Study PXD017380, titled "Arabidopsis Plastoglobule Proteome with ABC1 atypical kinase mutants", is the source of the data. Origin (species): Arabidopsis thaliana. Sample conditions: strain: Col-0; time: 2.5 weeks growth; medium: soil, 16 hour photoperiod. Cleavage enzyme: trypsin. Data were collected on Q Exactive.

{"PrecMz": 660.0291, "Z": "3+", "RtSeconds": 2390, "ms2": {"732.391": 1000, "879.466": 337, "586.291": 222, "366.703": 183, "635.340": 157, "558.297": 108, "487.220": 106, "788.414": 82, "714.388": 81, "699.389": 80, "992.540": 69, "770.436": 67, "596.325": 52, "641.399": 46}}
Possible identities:
1. LGQFIASAPTLFPPEYVK (60%)
2. anything else (40%)
Identified fragments:
  366.70 y6++
  487.22 internal PPEY
  586.29 internal PPEYV
  635.34 y5
  699.39 b7-H2O
  714.39 y6-H2O
  732.39 y6
  879.47 y7
  992.54 y8